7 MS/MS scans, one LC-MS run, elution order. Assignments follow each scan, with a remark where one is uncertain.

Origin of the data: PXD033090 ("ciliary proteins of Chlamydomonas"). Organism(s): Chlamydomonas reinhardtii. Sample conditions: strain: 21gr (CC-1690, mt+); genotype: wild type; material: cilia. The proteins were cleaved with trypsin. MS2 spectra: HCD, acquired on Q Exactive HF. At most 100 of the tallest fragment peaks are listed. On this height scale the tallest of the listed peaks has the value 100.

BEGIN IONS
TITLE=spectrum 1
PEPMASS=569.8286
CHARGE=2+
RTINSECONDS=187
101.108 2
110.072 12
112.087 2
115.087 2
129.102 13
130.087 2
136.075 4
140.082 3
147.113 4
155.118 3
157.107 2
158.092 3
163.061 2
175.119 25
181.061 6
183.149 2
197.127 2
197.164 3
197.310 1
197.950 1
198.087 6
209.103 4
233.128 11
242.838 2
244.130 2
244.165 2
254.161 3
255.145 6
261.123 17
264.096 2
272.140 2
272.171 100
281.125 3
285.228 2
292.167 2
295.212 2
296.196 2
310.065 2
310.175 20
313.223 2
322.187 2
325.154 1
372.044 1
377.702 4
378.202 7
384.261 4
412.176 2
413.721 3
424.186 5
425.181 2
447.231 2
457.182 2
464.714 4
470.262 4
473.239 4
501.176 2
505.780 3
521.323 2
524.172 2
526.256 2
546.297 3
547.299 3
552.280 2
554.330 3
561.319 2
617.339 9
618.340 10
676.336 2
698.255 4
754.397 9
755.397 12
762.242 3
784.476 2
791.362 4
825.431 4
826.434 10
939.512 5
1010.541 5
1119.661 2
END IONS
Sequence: KAIAHAVANSR as its M+1 isotope
Chance of being right: 99%
Other candidates: -
Backbone bonds with an ion: 6 of 10
Protein: Tektin (CHLREDRAFT_24358, A8J8F6)
Taxon: Chlamydomonas reinhardtii
Peak identities:
| m/z | ion |
|---|---|
| 175.119 | y1 |
| 447.231 | y4 |
| 546.297 | y5 |
| 617.339 | y6 |
| 754.397 | y7 |
| 377.702 | y7²⁺ |
| 825.431 | y8 |
| 313.223 | b3 |
| 384.261 | b4 |
| 521.323 | b5 |
| 157.107 | y1-H2O |
| 158.092 | y1-NH3 |
| 295.212 | b3-H2O |
| 296.196 | b3-NH3 |
| 101.108 | a1 |
| 285.228 | a3 |
| 110.072 | Imm-H |
| 112.087 | Imm-R-NH3 |
| 378.202 | y7²⁺+i |
| 547.299 | y5+i |
| 618.340 | y6+i |
| 755.397 | y7+i |
| 826.434 | y8+i |

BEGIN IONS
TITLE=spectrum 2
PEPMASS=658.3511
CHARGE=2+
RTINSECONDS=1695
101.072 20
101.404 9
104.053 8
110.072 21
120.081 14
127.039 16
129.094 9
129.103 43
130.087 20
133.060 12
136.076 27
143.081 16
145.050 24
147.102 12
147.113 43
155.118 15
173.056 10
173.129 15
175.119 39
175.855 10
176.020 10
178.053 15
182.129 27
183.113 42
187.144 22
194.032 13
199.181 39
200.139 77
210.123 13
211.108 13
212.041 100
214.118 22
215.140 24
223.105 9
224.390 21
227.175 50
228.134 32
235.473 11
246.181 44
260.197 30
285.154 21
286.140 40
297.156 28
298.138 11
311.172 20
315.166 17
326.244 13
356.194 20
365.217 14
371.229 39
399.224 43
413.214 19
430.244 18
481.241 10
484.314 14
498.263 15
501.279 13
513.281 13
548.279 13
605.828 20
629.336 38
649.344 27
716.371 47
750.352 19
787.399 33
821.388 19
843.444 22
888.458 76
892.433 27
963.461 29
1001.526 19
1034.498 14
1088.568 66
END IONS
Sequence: QVSITASGAAPTGR
Chance of being right: 99%
Other candidates: -
Backbone bonds with an ion: 9 of 13
Protein: Uncharacterized protein (CHLRE_01g022750v5, A0A2K3E663)
Taxon: Chlamydomonas reinhardtii
Peak identities:
| m/z | ion |
|---|---|
| 175.119 | y1 |
| 430.244 | y4 |
| 501.279 | y5 |
| 629.336 | y7 |
| 716.371 | y8 |
| 787.399 | y9 |
| 888.458 | y10 |
| 1001.526 | y11 |
| 1088.568 | y12 |
| 228.134 | b2 |
| 315.166 | b3 |
| 413.214 | y4-NH3 |
| 210.123 | b2-H2O |
| 211.108 | b2-NH3 |
| 297.156 | b3-H2O |
| 298.138 | b3-NH3 |
| 101.072 | a1 |
| 200.139 | a2 |
| 649.344 | p-H2O²⁺ |

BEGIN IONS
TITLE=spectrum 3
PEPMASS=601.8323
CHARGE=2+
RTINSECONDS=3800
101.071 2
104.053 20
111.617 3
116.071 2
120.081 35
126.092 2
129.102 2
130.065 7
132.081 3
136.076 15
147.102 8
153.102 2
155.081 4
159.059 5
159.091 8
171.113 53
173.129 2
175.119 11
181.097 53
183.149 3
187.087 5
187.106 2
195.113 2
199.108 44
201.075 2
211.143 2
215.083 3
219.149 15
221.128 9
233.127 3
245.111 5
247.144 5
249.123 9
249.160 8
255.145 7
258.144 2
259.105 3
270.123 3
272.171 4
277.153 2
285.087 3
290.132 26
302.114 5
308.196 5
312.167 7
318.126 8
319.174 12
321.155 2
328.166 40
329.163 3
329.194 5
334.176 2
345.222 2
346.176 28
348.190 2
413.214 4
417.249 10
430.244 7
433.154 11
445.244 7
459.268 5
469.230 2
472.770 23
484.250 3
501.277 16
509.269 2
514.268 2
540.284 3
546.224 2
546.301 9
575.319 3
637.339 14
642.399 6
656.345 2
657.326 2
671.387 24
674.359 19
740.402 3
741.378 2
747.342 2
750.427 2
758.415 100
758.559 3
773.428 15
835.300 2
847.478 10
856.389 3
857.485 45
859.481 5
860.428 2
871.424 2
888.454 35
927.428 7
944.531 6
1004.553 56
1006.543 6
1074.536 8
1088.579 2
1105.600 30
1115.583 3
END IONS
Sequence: PTFVSAVATGPR
Chance of being right: 99%
Other candidates: -
Backbone bonds with an ion: 10 of 11
Peak identities:
| m/z | ion |
|---|---|
| 175.119 | y1 |
| 272.171 | y2 |
| 329.194 | y3 |
| 430.244 | y4 |
| 501.277 | y5 |
| 671.387 | y7 |
| 758.415 | y8 |
| 857.485 | y9 |
| 1004.553 | y10 |
| 1105.600 | y11 |
| 199.108 | b2 |
| 346.176 | b3 |
| 445.244 | b4 |
| 255.145 | y2-NH3 |
| 312.167 | y3-NH3 |
| 413.214 | y4-NH3 |
| 484.250 | y5-NH3 |
| 740.402 | y8-H2O |
| 1088.579 | y11-NH3 |
| 181.097 | b2-H2O |
| 328.166 | b3-H2O |
| 514.268 | b5-H2O |
| 171.113 | a2 |
| 417.249 | a4 |
| 155.081 | int(GP) |
| 187.106 | int(VS) |
| 219.149 | int(FV-CO) |
| 221.128 | int(TF-CO) |
| 247.144 | int(FV) |
| 249.123 | int(TF) |
| 258.144 | int(VSA) |
| 334.176 | int(FVS) |
| 348.190 | int(TFV) |
| 120.081 | Imm-F |

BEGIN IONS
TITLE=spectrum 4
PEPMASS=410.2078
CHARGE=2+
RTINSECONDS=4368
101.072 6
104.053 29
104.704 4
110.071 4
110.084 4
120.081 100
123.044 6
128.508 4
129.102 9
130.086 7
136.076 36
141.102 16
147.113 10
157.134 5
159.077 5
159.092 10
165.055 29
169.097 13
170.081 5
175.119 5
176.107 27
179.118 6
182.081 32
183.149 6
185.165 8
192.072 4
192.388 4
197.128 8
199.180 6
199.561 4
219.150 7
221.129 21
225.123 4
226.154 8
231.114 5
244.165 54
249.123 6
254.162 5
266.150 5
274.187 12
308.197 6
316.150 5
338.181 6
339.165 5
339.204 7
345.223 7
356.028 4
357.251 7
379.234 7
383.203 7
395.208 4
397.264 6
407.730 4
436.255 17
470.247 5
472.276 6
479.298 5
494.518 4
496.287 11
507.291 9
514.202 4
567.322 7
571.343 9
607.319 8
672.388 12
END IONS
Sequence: APPLQMY
Chance of being right: 60%
Other candidates: -
Peak identities:
| m/z | ion |
|---|---|
| 182.081 | y1 |
| 169.097 | b2 |
| 266.150 | b3 |
| 379.234 | b4 |
| 507.291 | b5 |
| 141.102 | a2 |
| 479.298 | a5 |
| 308.197 | int(PPL) |
| 339.204 | int(PLQ) |
| 436.255 | int(PPLQ) |
| 101.072 | Imm-Q |
| 104.053 | Imm-M |
| 136.076 | Imm-Y |

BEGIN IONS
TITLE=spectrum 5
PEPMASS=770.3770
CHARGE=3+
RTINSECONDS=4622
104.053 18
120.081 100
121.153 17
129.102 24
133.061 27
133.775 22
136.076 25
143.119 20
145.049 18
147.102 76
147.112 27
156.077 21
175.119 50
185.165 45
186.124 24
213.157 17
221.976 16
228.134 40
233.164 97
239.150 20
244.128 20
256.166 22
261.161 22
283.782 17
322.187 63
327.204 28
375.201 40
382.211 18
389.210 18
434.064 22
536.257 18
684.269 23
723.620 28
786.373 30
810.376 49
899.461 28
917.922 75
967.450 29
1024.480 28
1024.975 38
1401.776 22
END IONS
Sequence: FINVNTPYEAHREEFNTAR as its M+1 isotope
Chance of being right: 90%
Other candidates: -
Backbone bonds with an ion: 6 of 18
Protein: Uncharacterized protein (CHLRE_02g092800v5, A8I9F3)
Taxon: Chlamydomonas reinhardtii
Peak identities:
| m/z | ion |
|---|---|
| 175.119 | y1 |
| 810.376 | y13²⁺ |
| 917.922 | y15²⁺ |
| 967.450 | y16²⁺ |
| 1024.480 | y17²⁺ |
| 261.161 | b2 |
| 375.201 | b3 |
| 786.373 | b13²⁺ |
| 233.164 | a2 |
| 228.134 | int(IN) |
| 327.204 | int(INV) |
| 120.081 | Imm-F |
| 136.076 | Imm-Y |
| 1024.975 | y17²⁺+i |

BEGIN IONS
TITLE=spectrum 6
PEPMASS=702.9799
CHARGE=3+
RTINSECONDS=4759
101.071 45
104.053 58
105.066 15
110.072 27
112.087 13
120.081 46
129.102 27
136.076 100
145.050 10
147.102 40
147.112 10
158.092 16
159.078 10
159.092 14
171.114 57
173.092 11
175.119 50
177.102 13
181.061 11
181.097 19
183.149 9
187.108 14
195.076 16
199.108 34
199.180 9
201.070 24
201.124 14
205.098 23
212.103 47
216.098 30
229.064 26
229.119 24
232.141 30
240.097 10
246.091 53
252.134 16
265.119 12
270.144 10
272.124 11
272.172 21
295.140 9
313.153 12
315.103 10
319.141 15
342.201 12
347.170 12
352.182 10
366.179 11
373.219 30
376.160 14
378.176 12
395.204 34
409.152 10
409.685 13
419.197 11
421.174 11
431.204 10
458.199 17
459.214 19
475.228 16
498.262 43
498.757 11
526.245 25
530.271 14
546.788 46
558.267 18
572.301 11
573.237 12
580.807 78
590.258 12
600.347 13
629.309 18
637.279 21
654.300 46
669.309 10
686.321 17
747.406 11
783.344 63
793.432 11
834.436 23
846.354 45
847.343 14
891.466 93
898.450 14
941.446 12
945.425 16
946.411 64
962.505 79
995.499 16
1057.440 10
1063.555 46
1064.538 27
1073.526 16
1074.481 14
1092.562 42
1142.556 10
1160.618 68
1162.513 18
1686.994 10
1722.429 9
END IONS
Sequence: YGTHVAGC[+57.0215]VSQYEQMYGR as its M+1 isotope
Chance of being right: 99%
Other candidates: -
Backbone bonds with an ion: 12 of 17
Protein: NB-ARC domain-containing protein (CHLRE_17g706250v5, A0A2K3CPB8)
Taxon: Chlamydomonas reinhardtii
Peak identities:
| m/z | ion |
|---|---|
| 175.119 | y1 |
| 232.141 | y2 |
| 395.204 | y3 |
| 526.245 | y4 |
| 654.300 | y5 |
| 783.344 | y6 |
| 946.411 | y7 |
| 558.267 | b5 |
| 629.309 | b6 |
| 686.321 | b7 |
| 846.354 | b8 |
| 945.425 | b9 |
| 158.092 | y1-NH3 |
| 378.176 | y3-NH3 |
| 637.279 | y5-NH3 |
| 319.141 | y5-NH3²⁺ |
| 1057.440 | y8-NH3 |
| 530.271 | a5 |
| 421.174 | int(QYE) |
| 101.071 | Imm-Q |
| 104.053 | Imm-M |
| 110.072 | Imm-H |
| 112.087 | Imm-R-NH3 |
| 136.076 | Imm-Y |

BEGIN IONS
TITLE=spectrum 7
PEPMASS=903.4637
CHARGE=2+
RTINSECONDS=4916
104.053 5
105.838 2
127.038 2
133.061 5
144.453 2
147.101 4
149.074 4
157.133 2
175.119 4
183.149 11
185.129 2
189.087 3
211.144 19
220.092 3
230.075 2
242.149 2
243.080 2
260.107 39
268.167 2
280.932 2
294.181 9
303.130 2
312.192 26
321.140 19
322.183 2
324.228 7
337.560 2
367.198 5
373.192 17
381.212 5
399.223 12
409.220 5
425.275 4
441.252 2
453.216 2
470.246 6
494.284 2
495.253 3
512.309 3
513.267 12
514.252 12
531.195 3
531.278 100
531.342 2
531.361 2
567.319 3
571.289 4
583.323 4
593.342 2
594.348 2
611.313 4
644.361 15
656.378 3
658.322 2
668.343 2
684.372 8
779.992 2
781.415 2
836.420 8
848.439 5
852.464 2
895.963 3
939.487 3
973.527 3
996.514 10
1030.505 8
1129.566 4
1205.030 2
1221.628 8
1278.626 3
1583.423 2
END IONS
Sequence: IAGGGNGGPGAGSASTALSFR as its M+1 isotope
Chance of being right: 85%
Other candidates: -
Backbone bonds with an ion: 13 of 20
Protein: Pentacotripeptide-repeat region of PRORP domain-containing protein (CHLRE_01g068012v5, A0A2K3E8H3)
Taxon: Chlamydomonas reinhardtii
Peak identities:
| m/z | ion |
|---|---|
| 175.119 | y1 |
| 322.183 | y2 |
| 409.220 | y3 |
| 593.342 | y5 |
| 781.415 | y7 |
| 852.464 | y8 |
| 939.487 | y9 |
| 996.514 | y10 |
| 1221.628 | y13 |
| 611.313 | y13²⁺ |
| 1278.626 | y14 |
| 668.343 | y15²⁺ |
| 185.129 | b2 |
| 242.149 | b3 |
| 453.216 | b6-NH3 |
| 157.133 | a2 |
| 594.348 | y5+i |